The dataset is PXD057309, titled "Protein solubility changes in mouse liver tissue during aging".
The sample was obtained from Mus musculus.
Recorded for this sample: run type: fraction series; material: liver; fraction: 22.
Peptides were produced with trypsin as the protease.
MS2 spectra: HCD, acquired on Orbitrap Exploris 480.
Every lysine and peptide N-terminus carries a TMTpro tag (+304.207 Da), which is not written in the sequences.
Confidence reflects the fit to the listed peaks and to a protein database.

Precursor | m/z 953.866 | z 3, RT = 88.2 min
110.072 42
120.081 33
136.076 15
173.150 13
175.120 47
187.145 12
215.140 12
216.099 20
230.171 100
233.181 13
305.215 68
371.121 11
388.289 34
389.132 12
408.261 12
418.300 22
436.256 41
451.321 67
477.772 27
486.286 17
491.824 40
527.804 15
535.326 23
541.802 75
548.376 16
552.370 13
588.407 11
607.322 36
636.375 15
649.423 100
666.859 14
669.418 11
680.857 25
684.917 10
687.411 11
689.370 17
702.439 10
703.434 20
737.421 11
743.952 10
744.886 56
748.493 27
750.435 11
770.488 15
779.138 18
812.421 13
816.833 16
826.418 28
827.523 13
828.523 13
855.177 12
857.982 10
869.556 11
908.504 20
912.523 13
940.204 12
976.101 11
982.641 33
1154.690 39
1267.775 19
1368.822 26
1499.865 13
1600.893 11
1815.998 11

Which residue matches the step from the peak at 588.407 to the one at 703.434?
Difference 115.027, in line with aspartate (D) (residue mass 115.027).

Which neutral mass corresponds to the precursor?
2858.576 Da. Working: subtract the proton mass 1.00728 from the m/z, then multiply by 3.

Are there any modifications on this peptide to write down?
No modifications to list.

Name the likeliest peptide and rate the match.
IAVDHNQMFQYFITVVPTK
Chance of being right: 0.99

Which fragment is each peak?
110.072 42 imm H
120.081 33 imm F
136.076 15 imm Y
173.150 13 unassigned
175.120 47 unassigned
187.145 12 int. IT-CO
215.140 12 int. IT
216.099 20 unassigned
230.171 100 unassigned
233.181 13 unassigned
305.215 68 cleaved tag
371.121 11 unassigned
388.289 34 unassigned
389.132 12 unassigned
408.261 12 unassigned
418.300 22 b1
436.256 41 unassigned
451.321 67 y1
477.772 27 b6++
486.286 17 unassigned
491.824 40 unassigned
527.804 15 unassigned
535.326 23 unassigned
541.802 75 b7++
548.376 16 unassigned
552.370 13 y2
588.407 11 b3
607.322 36 b8++
636.375 15 unassigned
649.423 100 y3
666.859 14 unassigned
669.418 11 unassigned
680.857 25 b9++
684.917 10 unassigned
687.411 11 unassigned
689.370 17 unassigned
702.439 10 unassigned
703.434 20 b4
737.421 11 unassigned
743.952 10 unassigned
744.886 56 b10++
748.493 27 y4
750.435 11 unassigned
770.488 15 unassigned
779.138 18 unassigned
812.421 13 unassigned
816.833 16 unassigned
826.418 28 b11++
827.523 13 unassigned
828.523 13 unassigned
855.177 12 unassigned
857.982 10 unassigned
869.556 11 unassigned
908.504 20 unassigned
912.523 13 unassigned
940.204 12 unassigned
976.101 11 unassigned
982.641 33 unassigned
1154.690 39 unassigned
1267.775 19 unassigned
1368.822 26 unassigned
1499.865 13 unassigned
1600.893 11 unassigned
1815.998 11 unassigned

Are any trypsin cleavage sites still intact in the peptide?
Zero missed sites.

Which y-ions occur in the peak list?
y1, y2, y3 and y4.

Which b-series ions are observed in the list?
b1, b3, b4, b6, b7, b8, b9, b10 and b11.